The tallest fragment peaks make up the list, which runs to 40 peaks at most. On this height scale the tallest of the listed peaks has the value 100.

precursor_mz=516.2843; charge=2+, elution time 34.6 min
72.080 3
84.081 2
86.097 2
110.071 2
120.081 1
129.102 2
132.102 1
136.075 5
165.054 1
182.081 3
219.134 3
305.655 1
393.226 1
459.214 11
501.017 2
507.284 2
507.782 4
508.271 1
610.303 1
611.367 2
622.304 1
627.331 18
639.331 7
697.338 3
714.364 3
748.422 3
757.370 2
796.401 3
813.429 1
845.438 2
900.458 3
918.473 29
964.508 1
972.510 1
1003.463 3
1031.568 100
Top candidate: RARQDSVSL (prob. 99%)
Calculated mass: 1030.5520 Da
Bond coverage: 4 of 8
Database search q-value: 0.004
Measured neutral mass: 1030.554 Da
Residues the ladder does not order: R1-D5
What each peak is:
72.080 3 Imm-V
84.081 2 unknown
86.097 2 Imm-L/I
110.071 2 unknown
120.081 1 unknown
129.102 2 unknown
132.102 1 y1
136.075 5 unknown
165.054 1 unknown
182.081 3 unknown
219.134 3 y2
305.655 1 b5-NH3^2
393.226 1 unknown
459.214 11 unknown
501.017 2 unknown
507.284 2 unknown
507.782 4 unknown
508.271 1 unknown
610.303 1 b5-NH3
611.367 2 unknown
622.304 1 unknown
627.331 18 b5
639.331 7 unknown
697.338 3 b6-NH3
714.364 3 b6
748.422 3 unknown
757.370 2 unknown
796.401 3 b7-NH3
813.429 1 b7
845.438 2 unknown
900.458 3 b8
918.473 29 unknown
964.508 1 unknown
972.510 1 unknown
1003.463 3 unknown
1031.568 100 unknown

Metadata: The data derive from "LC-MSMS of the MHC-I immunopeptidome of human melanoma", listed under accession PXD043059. organism=Homo sapiens. Sample details: extract: MHC class I immunoprecipitated peptides. Sample preparation did not include digestion with a protease. Recorded on orbitrap.